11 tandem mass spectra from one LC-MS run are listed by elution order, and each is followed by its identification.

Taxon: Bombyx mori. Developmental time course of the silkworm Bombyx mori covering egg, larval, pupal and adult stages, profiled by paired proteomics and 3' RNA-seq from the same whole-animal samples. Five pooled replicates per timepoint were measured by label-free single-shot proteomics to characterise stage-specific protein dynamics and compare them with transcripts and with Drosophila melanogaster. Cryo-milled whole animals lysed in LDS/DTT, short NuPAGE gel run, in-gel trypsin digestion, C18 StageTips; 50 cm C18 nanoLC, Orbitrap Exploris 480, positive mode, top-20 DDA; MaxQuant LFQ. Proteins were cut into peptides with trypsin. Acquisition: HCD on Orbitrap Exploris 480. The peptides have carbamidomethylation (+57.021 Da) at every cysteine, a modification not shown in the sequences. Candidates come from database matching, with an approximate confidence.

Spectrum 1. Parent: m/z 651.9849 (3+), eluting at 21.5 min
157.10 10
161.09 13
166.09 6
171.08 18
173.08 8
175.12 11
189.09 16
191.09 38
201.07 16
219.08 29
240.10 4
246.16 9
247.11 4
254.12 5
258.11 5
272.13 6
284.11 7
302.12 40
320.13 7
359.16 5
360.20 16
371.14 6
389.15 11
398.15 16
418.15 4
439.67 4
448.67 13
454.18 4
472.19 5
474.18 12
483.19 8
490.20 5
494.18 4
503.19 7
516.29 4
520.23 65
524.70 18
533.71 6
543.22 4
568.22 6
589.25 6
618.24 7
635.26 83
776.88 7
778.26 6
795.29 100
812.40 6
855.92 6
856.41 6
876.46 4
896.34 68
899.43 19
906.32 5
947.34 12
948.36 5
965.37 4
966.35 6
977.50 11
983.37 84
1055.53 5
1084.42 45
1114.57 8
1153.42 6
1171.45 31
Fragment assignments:
b2 157.10
y1 175.12
y5 516.29
y15 2+ 776.88
y16 2+ 812.40
y17 2+ 855.92
y9 876.46
y18 2+ 899.43
y10 977.50
y11 1114.57
Putative peptide: GVSSATEAHHTTSTAAAAQR
Probability correct: 90%
Stretches of unproven order: G1-V2, T6-H9, T12-A15, A16-Q19

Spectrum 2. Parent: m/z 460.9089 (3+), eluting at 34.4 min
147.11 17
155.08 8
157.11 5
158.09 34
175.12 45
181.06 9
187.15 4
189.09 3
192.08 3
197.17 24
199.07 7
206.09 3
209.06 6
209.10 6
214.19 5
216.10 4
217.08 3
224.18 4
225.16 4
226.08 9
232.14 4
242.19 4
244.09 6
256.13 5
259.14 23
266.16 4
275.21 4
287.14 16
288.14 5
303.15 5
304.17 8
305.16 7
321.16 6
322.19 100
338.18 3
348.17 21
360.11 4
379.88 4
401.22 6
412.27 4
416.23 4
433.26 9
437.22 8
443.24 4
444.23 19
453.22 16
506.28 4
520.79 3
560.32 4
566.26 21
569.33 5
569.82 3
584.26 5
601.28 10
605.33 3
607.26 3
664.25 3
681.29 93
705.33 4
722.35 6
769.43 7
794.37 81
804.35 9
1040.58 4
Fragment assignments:
y1 147.11
a2 216.10
b2-H2O 226.08
b2 244.09
y2 275.21
y10 3+ 379.88
y3 412.27
y9 2+ 520.79
y10-H2O 2+ 560.32
y6 769.43
y9 1040.58
Putative peptide: ENPGTLDELHKK
Probability correct: 90%
From protein: Uncharacterized protein (101746245, A0A8R2AL55); Residues: 30-41; Species: Bombyx mori; Stretches of unproven order: E1-N2, G4-L6, D7-L9
Likely interfering peptide: KIDEDFR (2+), giving y1 175.12, b2 242.19, y2 322.19, y3 437.22, y4 566.26, b5 601.28, y5 681.29, y6 794.37

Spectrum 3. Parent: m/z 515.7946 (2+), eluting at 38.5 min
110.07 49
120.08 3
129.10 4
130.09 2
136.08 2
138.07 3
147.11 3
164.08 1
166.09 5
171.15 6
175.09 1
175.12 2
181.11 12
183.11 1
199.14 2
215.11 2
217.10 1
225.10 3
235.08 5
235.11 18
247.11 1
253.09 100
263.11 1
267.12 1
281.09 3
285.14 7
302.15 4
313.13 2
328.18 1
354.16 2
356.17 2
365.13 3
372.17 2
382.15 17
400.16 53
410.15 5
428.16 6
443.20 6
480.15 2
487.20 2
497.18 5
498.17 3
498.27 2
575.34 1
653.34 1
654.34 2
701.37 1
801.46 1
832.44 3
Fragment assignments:
y1-H2O 129.10
y1-NH3 130.09
y1 147.11
a2 171.15
b2 199.14
y5 575.34
y7 832.44
Putative peptide: VVEQTVEVK
Probability correct: 90%
From protein: Uncharacterized protein (A0A8R2AL83); Residues: 279-287; Species: Bombyx mori; Stretches of unproven order: E3-Q4, T5-V8

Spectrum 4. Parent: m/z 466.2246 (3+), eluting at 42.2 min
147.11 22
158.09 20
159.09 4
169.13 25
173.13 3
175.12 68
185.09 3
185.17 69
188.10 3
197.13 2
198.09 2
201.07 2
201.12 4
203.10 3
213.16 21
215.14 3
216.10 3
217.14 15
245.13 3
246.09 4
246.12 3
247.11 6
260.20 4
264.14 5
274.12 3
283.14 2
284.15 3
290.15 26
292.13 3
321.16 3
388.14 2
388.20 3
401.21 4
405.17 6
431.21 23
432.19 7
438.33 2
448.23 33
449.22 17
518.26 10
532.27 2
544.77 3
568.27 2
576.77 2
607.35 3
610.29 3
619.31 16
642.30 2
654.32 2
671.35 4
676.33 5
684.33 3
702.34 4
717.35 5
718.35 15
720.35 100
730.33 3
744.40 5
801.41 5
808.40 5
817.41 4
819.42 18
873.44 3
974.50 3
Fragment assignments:
y1 147.11
a2 217.14
b2 245.13
y2 260.20
y9-CH4SO 2+ 544.77
y9-NH3 2+ 568.27
y9 2+ 576.77
y10-CH4SO 2+ 610.29
y10 2+ 642.30
y5-NH3 654.32
y5 671.35
y6-CH4SO 744.40
y6 808.40
y7-CH4SO 873.44
y8-CH4SO 974.50
Putative peptide: IMNTEHTM[Oxidation]YLK
Probability correct: 90%
Stretches of unproven order: N3-E5, T7-Y9

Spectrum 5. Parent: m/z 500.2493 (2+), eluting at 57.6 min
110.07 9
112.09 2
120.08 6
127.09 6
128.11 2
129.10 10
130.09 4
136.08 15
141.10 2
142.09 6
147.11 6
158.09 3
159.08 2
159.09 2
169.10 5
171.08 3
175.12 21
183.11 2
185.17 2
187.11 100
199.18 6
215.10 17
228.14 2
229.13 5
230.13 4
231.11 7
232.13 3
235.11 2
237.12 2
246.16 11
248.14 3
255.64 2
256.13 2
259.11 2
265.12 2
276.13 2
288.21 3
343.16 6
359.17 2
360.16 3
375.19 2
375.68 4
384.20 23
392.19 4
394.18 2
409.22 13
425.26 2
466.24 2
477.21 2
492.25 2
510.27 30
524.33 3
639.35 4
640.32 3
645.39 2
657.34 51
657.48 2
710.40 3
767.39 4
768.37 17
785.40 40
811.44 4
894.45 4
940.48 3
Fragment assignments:
imm R-NH3 112.09
imm F 120.08
imm Y 136.08
y1-NH3 158.09
y1 175.12
a2 187.11
b2 215.10
internal VQ 228.14
y2-NH3 229.13
internal YA 235.11
internal TY-CO 237.12
y2 246.16
internal QF-CO 248.14
y4 2+ 255.64
internal TY 265.12
internal QF 276.13
b3 343.16
y6-H2O 2+ 384.20
y3-NH3 392.19
y3 409.22
y4-H2O 492.25
y4 510.27
y5 657.34
y6-H2O 767.39
y6-NH3 768.37
y6 785.40
Putative peptide: DVQFTYAR
Probability correct: 99%
From protein: Vitellogenin (A0A8R2M827); Residues: 980-987; Species: Bombyx mori; Stretches of unproven order: D1-V2

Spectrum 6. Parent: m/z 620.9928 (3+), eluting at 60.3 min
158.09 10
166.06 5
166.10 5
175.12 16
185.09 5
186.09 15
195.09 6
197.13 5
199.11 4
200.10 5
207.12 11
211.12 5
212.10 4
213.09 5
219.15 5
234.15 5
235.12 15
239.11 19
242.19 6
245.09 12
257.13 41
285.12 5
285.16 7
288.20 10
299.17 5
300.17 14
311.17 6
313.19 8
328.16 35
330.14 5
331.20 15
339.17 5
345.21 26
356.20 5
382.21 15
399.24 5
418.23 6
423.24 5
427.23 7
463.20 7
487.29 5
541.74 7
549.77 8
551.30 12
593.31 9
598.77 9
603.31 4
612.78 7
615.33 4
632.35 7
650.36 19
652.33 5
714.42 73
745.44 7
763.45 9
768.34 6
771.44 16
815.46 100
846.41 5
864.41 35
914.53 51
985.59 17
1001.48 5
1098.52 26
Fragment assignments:
a2 211.12
y2 234.15
b2 239.11
internal AQV 299.17
y3-H2O 313.19
y3 331.20
y4 418.23
b4 423.24
y10 2+ 549.77
b5 551.30
b6-H2O 632.35
b6 650.36
y6 652.33
b7-H2O 745.44
b7 763.45
y8 864.41
y9 1001.48
y10 1098.52
Putative peptide: HTLAQVIPHPDYASPSK
Probability correct: 99%
Stretches of unproven order: H1-T2, L3-A4, P10-D11, Y12-A13, S16-K17

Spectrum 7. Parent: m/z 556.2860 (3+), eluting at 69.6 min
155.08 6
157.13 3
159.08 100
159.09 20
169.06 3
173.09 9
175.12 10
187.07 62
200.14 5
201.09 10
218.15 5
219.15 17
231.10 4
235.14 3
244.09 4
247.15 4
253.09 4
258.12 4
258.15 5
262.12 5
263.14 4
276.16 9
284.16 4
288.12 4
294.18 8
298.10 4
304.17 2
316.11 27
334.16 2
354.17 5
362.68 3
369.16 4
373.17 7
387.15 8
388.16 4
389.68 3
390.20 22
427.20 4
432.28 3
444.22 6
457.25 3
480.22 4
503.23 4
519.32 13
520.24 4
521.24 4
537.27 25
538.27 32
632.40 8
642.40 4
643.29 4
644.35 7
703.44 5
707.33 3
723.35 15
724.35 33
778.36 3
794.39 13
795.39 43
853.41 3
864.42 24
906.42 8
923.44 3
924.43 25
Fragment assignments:
a2 200.14
y2 218.15
y4 432.28
b4 480.22
y5 519.32
y6 632.40
b5 643.29
y7 703.44
Putative peptide: INHDYYGTAISTLAK
Probability correct: 90%
From protein: UDP-galactose 4-epimerase (692916, Q2F5U7); Residues: 271-285; Species: Bombyx mori; Stretches of unproven order: I1-D4, Y6-T8, T12-L13, A14-K15

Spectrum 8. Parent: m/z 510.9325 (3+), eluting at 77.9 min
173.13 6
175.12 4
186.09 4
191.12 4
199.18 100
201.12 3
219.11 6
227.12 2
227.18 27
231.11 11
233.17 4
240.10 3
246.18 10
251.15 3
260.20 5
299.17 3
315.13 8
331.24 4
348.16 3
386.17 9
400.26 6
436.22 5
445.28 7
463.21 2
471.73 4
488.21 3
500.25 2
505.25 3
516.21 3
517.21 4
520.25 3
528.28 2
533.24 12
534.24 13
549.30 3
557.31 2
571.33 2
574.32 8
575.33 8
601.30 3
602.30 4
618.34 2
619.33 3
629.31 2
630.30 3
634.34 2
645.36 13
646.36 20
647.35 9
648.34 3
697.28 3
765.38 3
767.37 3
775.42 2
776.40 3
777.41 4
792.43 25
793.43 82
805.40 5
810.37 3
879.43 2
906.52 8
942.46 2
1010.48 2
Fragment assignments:
y2 246.18
b9-H2O 2+ 520.25
y9 2+ 528.28
b5-H2O 571.33
y11-H2O 2+ 619.33
y7 805.40
Putative peptide: QFSILHSEDLDVK
Probability correct: 90%
Stretches of unproven order: Q1-I4, L5-H6, S7-D11, V12-K13
Likely interfering peptide: LIFAENAIK (2+), giving b2 227.18, y2 260.20, y3 331.24, y4 445.28, b5 574.32, y6 645.36, y7 792.43

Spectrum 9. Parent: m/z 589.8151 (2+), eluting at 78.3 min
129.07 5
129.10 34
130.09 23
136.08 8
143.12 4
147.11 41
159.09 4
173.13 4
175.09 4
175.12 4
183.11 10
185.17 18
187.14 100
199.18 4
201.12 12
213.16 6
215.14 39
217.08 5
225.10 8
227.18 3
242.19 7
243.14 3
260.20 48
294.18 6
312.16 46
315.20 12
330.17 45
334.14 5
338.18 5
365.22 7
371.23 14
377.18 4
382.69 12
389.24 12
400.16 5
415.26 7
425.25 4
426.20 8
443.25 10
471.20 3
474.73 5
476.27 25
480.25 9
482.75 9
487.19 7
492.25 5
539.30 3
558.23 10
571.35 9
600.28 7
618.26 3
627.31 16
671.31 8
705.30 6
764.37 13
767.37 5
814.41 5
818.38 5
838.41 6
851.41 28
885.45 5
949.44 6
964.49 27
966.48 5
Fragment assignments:
y1-H2O 129.10
y1-NH3 130.09
y1 147.11
internal LS-CO 173.13
internal LS-H2O 183.11
a2 187.14
internal LL-CO 199.18
internal LS 201.12
b2 215.14
internal SH 225.10
internal LL 227.18
y2 294.18
internal FDA 334.14
internal LSH 338.18
y3 365.22
y6 2+ 382.69
internal HFD 400.16
b4 415.26
y7 2+ 426.20
internal HFDA 471.20
y4 480.25
y8 2+ 482.75
internal SHFD 487.19
y9 2+ 539.30
y5 627.31
y6 764.37
b7 814.41
y7 851.41
b8 885.45
y8 964.49
Putative peptide: TLLSHFDAFK
Probability correct: 99%
From protein: Uncharacterized protein (A0A8R2AQ50); Residues: 586-595; Species: Bombyx mori; Stretches of unproven order: none

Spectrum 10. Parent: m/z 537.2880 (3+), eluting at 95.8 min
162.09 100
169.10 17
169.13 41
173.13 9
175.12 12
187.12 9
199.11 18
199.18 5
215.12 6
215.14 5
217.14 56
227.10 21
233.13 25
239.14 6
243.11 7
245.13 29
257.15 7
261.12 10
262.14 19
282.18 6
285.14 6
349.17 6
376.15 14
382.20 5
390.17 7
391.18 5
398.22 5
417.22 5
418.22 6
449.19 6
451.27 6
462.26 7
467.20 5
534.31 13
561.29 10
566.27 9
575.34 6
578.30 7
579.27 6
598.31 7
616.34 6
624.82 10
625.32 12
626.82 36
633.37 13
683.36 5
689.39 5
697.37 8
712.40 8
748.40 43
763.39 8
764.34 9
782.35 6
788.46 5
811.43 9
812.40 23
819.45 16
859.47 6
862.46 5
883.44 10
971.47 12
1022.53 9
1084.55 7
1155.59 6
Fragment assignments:
a2 217.14
b2 245.13
y2 262.14
internal LPA 282.18
y3 391.18
y11 3+ 418.22
y5 561.29
y10 2+ 578.30
internal PALCH 579.27
y11 2+ 626.82
y12 2+ 683.36
y7 811.43
y8 971.47
y9 1084.55
y10 1155.59
Putative peptide: LMLPALCHLAVEDK
Probability correct: 99%
From protein: Neurochondrin-like protein (A0A8R1WEC6); Residues: 453-466; Species: Bombyx mori; Stretches of unproven order: L1-M2, H8-L9, A10-V11, D13-K14
Likely interfering peptide: GNHTGVESLPEYFHLLSDK (4+), giving y3 349.17, y4 462.26, b5 467.20, y5 575.34, y6 712.40, b8 782.35, y7 859.47, y8 1022.53

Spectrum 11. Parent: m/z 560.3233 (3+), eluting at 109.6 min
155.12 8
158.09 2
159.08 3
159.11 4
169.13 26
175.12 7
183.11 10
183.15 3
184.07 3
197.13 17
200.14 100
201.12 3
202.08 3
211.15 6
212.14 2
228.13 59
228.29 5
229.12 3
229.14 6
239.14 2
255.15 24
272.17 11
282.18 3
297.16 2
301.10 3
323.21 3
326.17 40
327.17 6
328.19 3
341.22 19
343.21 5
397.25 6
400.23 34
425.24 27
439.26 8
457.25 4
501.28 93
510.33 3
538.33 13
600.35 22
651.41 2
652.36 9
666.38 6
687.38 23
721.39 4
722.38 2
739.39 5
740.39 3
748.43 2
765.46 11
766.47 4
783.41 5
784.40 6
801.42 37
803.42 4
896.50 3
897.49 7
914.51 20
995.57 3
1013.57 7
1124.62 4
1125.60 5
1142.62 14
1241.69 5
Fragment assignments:
y1-NH3 158.09
internal TG 159.08
internal PV-CO 169.13
y1 175.12
internal VT-H2O 183.11
internal LP-CO 183.15
internal NS-H2O 184.07
internal PV 197.13
a2 200.14
internal VT 201.12
internal NS 202.08
internal LP 211.15
b2 228.13
internal VE 229.12
y2-NH3 255.15
y2 272.17
b3-H2O 323.21
internal PVE 326.17
internal VEV 328.19
b3 341.22
y3 343.21
y4 400.23
internal PVEV 425.24
internal LPVE 439.26
y5 501.28
internal PVEVL 538.33
y6 600.35
b6 666.38
y7 687.38
b7-NH3 748.43
b7 765.46
y8-H2O 783.41
y8-NH3 784.40
y8 801.42
y9-H2O 896.50
y9-NH3 897.49
y9 914.51
y10-H2O 995.57
y10 1013.57
y11-H2O 1124.62
y11 1142.62
y12 1241.69
Putative peptide: NILPVEVLNSVTGAPR
Probability correct: 99%
From protein: Protein sleepless (A0A8R1WQX7); Residues: 111-126; Species: Bombyx mori; Stretches of unproven order: N1-I2